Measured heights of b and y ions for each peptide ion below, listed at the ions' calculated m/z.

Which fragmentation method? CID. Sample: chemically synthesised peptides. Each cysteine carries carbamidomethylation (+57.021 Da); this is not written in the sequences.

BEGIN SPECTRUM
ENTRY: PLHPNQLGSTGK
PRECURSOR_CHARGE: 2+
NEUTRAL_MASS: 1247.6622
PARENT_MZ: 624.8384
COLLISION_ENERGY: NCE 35
Peak m/z,I(rel),ion
901.47,999,y9
519.77,890,y10^2+
348.20,219,b3
1038.53,71,y10
451.24,71,y9^2+
576.31,61,y11^2+
804.42,56,y8
449.24,41,y5
800.44,33,b7
562.32,29,y6
1102.56,28,b11
857.46,23,b8
1045.54,20,b10
392.21,19,y4
944.49,19,b9
690.38,18,y7
559.30,15,b5
687.36,14,b6
305.18,14,y3
551.79,14,b11^2+
523.27,9,b10^2+
204.13,9,y2
211.14,8,b2
445.26,6,b4
429.24,5,b8^2+
1151.62,3,y11
402.71,2,y8^2+
344.18,1,b6^2+
END SPECTRUM

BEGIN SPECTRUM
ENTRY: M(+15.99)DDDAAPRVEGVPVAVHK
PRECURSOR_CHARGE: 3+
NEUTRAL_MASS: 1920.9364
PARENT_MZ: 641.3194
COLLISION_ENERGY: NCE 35
Peak m/z,I(rel),ion
830.44,999,y16^2+
772.93,805,y15^2+
679.90,740,y13^2+
715.42,727,y14^2+
650.40,590,y6
888.35,412,b8
888.42,412,b17^2+
587.25,220,b11^2+
558.73,206,b10^2+
493.12,192,b4
595.85,172,y11^2+
564.16,147,b5
325.70,147,y6^2+
806.49,144,y8
635.20,121,b6
263.07,103,b2
819.89,94,b16^2+
494.21,83,b9^2+
1272.55,83,b12
378.10,79,b3
644.38,67,y12^2+
553.35,66,y5
284.17,51,y2
454.28,50,y4
935.53,47,y9
770.36,43,b15^2+
1034.60,41,y10
734.84,38,b14^2+
749.47,37,y7
1173.48,36,b11
444.68,32,b8^2+
383.24,29,y3
987.42,27,b9
685.31,26,b13^2+
732.25,25,b7
517.80,17,y10^2+
468.27,15,y9^2+
375.24,15,y7^2+
1116.46,14,b10
1638.78,8,b16
636.78,3,b12^2+
277.18,2,y5^2+
192.12,2,y3^2+
1190.70,2,y11
1287.75,2,y12
END SPECTRUM

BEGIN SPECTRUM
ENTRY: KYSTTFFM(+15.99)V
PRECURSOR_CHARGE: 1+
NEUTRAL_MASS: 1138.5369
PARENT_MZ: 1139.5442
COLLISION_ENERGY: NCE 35
Peak m/z,I(rel),ion
875.43,999,b7
728.36,517,b6
1022.47,381,b8
1011.45,130,y8
581.29,109,b5
848.39,79,y7
412.19,68,y3
660.31,64,y5
761.35,47,y6
480.25,45,b4
559.26,44,y4
379.20,11,b3
END SPECTRUM

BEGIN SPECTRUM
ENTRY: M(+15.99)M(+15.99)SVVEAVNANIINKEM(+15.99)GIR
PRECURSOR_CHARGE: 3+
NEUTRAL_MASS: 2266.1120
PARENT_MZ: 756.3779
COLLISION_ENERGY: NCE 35
Peak m/z,I(rel),ion
893.98,999,y16^2+
844.44,448,y15^2+
943.51,320,y17^2+
744.40,278,y13^2+
779.92,244,y14^2+
780.33,244,b7
863.44,136,y7
295.08,134,b2
694.87,131,y12^2+
481.18,70,b4
976.52,68,y8
993.44,68,b9
580.25,58,b5
709.29,51,b6
637.85,45,y11^2+
382.11,44,b3
602.33,40,y10^2+
749.40,40,y6
621.30,37,y5
879.40,33,b8
1047.01,29,b19^2+
545.31,29,y9^2+
1274.69,27,y11
888.44,21,b16^2+
961.95,19,b17^2+
1203.65,17,y10
990.47,16,b18^2+
492.26,14,y4
1089.61,14,y9
345.22,12,y3
1064.48,10,b10
1291.60,8,b12
1178.52,8,b11
288.20,7,y2
1388.73,6,y12
375.20,4,y6^2+
1404.69,3,b13
311.15,3,y5^2+
1558.84,3,y14
1487.80,1,y13
1518.73,1,b14
END SPECTRUM

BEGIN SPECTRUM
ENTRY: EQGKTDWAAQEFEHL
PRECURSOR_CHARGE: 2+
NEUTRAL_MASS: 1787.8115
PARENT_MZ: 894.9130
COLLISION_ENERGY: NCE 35
Peak m/z,I(rel),ion
829.37,999,b14^2+
1130.53,908,y9
1346.60,700,y11
873.41,674,y7
944.45,634,y8
766.36,455,y13^2+
1245.55,407,y10
674.31,337,y5
802.37,305,y6
659.30,300,b6
830.39,296,y14^2+
545.27,282,y4
1520.67,166,b13
987.45,163,b9
845.38,148,b7
1115.51,136,b10
1244.55,132,b11
737.85,125,y12^2+
269.16,96,y2
916.42,89,b8
1531.72,88,y13
623.28,81,y10^2+
398.20,79,y3
1391.62,76,b12
544.27,60,b5
1474.70,29,y12
443.22,23,b4
558.26,12,b10^2+
258.11,9,b2
696.31,8,b12^2+
315.13,8,b3
437.21,7,y7^2+
494.23,4,b9^2+
423.19,4,b7^2+
1657.72,1,b14
END SPECTRUM

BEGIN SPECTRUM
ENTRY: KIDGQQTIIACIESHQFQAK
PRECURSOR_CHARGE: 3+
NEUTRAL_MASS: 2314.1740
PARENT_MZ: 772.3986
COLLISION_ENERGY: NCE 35
Peak m/z,I(rel),ion
1037.50,999,y18^2+
979.99,574,y17^2+
974.47,349,y8
845.43,244,y7
884.48,220,b8
758.39,199,y6
997.57,167,b9
1085.04,162,b19^2+
621.34,159,y5
1087.55,156,y9
716.36,154,y12^2+
887.45,153,y15^2+
357.21,153,b3
823.42,149,y14^2+
1318.62,146,y11
1068.60,135,b10
493.28,128,y4
624.30,123,y10^2+
1247.58,113,y10
659.81,110,y11^2+
911.96,92,b16^2+
1431.70,85,y12
1228.64,79,b11
847.93,75,b15^2+
423.22,66,y7^2+
670.35,62,b6
487.74,56,y8^2+
542.29,54,b5
544.28,44,y9^2+
346.21,43,y3
379.70,42,y6^2+
1470.76,36,b13
614.82,36,b11^2+
671.36,34,b12^2+
499.29,31,b9^2+
534.81,31,b10^2+
1341.72,30,b12
414.23,27,b4
1557.79,25,b14
779.40,20,b14^2+
386.20,19,b7^2+
218.15,17,y2
311.17,13,y5^2+
1544.79,12,y13
242.19,12,b2
247.14,5,y4^2+
1694.85,5,b15
772.90,4,y13^2+
271.65,4,b5^2+
1645.84,4,y14
1773.90,4,y15
END SPECTRUM

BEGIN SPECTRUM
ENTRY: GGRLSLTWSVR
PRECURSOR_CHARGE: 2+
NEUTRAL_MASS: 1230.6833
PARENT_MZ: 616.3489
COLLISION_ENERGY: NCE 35
Peak m/z,I(rel),ion
587.84,999,y10^2+
584.35,342,b6
848.46,204,y7
961.55,199,y8
1057.58,105,b10
648.35,102,y5
529.29,94,b10^2+
547.30,90,y4
761.43,82,y6
871.48,64,b8
271.15,63,b3
685.40,57,b7
958.51,55,b9
559.33,46,y9^2+
481.28,45,y8^2+
361.22,45,y3
471.27,28,b5
274.19,20,y2
343.20,20,b7^2+
175.12,19,y1
384.24,15,b4
436.24,15,b8^2+
479.76,8,b9^2+
381.22,7,y6^2+
236.14,5,b5^2+
292.68,4,b6^2+
1174.67,4,y10
1117.65,1,y9
END SPECTRUM

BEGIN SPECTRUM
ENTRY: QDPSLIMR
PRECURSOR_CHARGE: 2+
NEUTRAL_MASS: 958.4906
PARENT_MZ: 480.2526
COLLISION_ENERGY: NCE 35
Peak m/z,I(rel),ion
716.41,999,y6
306.16,944,y2
419.24,710,y3
358.71,611,y6^2+
244.09,322,b2
532.33,112,y4
175.12,91,y1
619.36,80,y5
416.22,51,y7^2+
654.35,36,b6
831.44,30,y7
541.26,25,b5
785.39,24,b7
428.18,21,b4
341.15,15,b3
310.18,10,y5^2+
END SPECTRUM

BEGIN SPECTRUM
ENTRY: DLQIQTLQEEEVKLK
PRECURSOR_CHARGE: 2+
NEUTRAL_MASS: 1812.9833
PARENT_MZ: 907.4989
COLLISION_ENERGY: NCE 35
Peak m/z,I(rel),ion
1216.68,999,y10
1344.74,776,y11
849.99,600,y14^2+
1002.55,554,y8
1115.63,480,y9
793.44,431,y13^2+
1327.64,420,b11
357.18,360,b3
874.49,331,y7
729.41,305,y12^2+
1457.82,297,y12
1426.71,205,b12
470.26,203,b4
745.45,195,y6
487.36,173,y4
388.29,169,y3
1667.89,169,b14
616.40,169,y5
1198.59,163,b10
812.45,152,b7
699.37,125,b6
1069.55,117,b9
672.87,103,y11^2+
598.32,78,b5
940.51,68,b8
834.45,42,b14^2+
260.20,30,y2
608.84,25,y10^2+
1554.80,15,b13
1585.88,8,y13
1698.96,1,y14
END SPECTRUM

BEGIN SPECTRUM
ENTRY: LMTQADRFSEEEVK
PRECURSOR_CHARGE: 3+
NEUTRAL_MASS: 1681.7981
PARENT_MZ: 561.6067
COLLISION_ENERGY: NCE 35
Peak m/z,I(rel),ion
719.84,999,y12^2+
720.34,806,y6
474.24,288,b4
785.36,161,y13^2+
669.32,142,y11^2+
605.29,120,y10^2+
245.13,76,b2
246.18,75,y2
569.77,38,y9^2+
512.26,23,y8^2+
504.27,19,y4
545.28,17,b5
633.31,16,y5
482.24,14,b8^2+
346.18,13,b3
867.41,12,y7
525.76,12,b9^2+
654.80,12,b11^2+
768.85,10,b13^2+
375.22,5,y3
590.28,4,b10^2+
963.47,4,b8
434.21,4,y7^2+
408.71,3,b7^2+
360.67,3,y6^2+
816.40,3,b7
1023.51,3,y8
317.16,2,y5^2+
1050.50,1,b9
1179.55,1,b10
188.12,1,y3^2+
1438.68,1,y12
1138.54,1,y9
1308.59,1,b11
END SPECTRUM

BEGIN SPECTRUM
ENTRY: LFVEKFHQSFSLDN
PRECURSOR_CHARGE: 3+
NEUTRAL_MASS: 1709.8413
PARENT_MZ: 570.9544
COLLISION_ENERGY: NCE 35
Peak m/z,I(rel),ion
789.90,999,b13^2+
732.39,404,b12^2+
725.85,152,y12^2+
675.85,149,b11^2+
676.32,149,y11^2+
632.33,68,b10^2+
261.16,53,b2
515.28,48,b8^2+
248.09,47,y2
799.39,28,y13^2+
489.27,27,b4
547.75,25,y9^2+
474.21,17,y8^2+
361.17,14,y3
448.20,13,y4
309.19,10,b5^2+
360.23,9,b3
810.36,8,y7
451.25,7,b7^2+
595.27,7,y5
682.30,5,y6
1029.55,4,b8
1116.58,4,b9
764.43,3,b6
617.37,2,b5
947.42,1,y8
901.49,1,b7
1350.68,1,b11
END SPECTRUM

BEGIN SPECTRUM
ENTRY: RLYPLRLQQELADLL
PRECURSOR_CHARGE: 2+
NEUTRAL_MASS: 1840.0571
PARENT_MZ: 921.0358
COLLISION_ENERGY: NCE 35
Peak m/z,I(rel),ion
798.95,999,b13^2+
649.37,65,b10^2+
855.49,45,b14^2+
912.58,42,b7
741.43,20,b12^2+
433.26,13,b3
705.91,12,b11^2+
1408.82,10,y12
1571.88,9,y13
643.39,8,b5
584.85,8,b9^2+
1684.96,8,y14
786.44,5,y13^2+
520.82,4,b8^2+
801.44,4,y7
1198.68,3,y10
1040.64,3,b8
1311.76,1,y11
530.31,1,b4
1410.82,1,b11
842.99,1,y14^2+
656.39,1,y11^2+
673.38,1,y6
1297.74,1,b10
1042.58,1,y9
1168.69,1,b9
456.79,1,b7^2+
270.19,1,b2
360.21,1,y3
431.25,1,y4
929.49,1,y8
1481.86,1,b12
544.33,1,y5
704.91,1,y12^2+
1596.89,1,b13
END SPECTRUM